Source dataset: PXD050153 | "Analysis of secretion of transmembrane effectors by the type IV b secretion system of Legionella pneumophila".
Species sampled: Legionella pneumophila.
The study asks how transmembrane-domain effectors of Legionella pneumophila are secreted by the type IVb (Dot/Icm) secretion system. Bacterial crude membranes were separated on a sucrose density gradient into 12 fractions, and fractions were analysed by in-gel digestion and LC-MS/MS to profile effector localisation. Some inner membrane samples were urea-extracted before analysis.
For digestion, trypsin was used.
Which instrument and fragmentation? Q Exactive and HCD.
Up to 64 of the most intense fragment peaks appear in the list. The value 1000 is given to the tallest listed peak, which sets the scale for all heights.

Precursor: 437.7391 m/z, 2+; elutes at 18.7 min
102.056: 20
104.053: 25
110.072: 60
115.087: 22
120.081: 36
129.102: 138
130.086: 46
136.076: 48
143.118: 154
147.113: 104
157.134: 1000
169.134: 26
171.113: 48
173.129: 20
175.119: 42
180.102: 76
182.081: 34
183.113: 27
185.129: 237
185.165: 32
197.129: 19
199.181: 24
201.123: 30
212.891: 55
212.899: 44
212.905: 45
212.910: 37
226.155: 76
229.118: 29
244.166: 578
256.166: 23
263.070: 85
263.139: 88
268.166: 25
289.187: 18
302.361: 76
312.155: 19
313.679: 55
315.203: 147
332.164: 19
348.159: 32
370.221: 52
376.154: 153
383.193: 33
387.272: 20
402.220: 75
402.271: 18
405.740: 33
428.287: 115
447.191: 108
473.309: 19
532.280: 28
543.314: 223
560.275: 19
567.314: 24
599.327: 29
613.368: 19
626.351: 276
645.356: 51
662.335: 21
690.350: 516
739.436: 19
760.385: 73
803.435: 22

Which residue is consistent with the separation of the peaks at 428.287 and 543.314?
With a residue mass of 115.027, aspartate (D) matches the gap of 115.027.

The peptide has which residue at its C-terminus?
K, that is, lysine.

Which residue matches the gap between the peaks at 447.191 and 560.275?
For a gap of 113.084, the match is leucine or isoleucine (L/I), with residue mass 113.084.

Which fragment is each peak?
157.134 [a2]; 244.166 [y2]; 690.350 [y6]; 626.351 [y6-CH4SO]; 185.129 [b2]; 543.314 [y5]; 376.154 [internal LM[+15.9949]D]; 315.203 [y3]; 129.102 [y1-H2O]; 428.287 [y4]; 447.191 [b4]; 147.113 [y1]; 263.070 [internal M[+15.9949]D]; 226.155 [y2-H2O]; 402.220 [y7++]; 370.221 [y7-CH4SO++]; 130.086 [y1-NH3]; 383.193 [b4-CH4SO]; 405.740 [precursor-CH4SO++]; 201.123 [internal DL-CO]; 229.118 [internal DL]; 532.280 [a5]; 104.053 [imm. M]; 268.166 [b3-CH4SO]; 567.314 [b6-CH4SO]; 803.435 [y7]; 332.164 [b3]; 739.436 [y7-CH4SO]; 560.275 [b5]

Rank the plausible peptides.
ALM[+15.9949]DLAPK (very strong, 99%)

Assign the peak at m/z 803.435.
The signal at m/z 803.435 is annotated y7: the last 7 residues (LMDLAPK), charge 1+.

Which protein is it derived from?
P-type Zn(2+) transporter (JBJ86_09850, A0AAN5PHR6), residues 126 to 133; it is shared, with other genes numbering 2.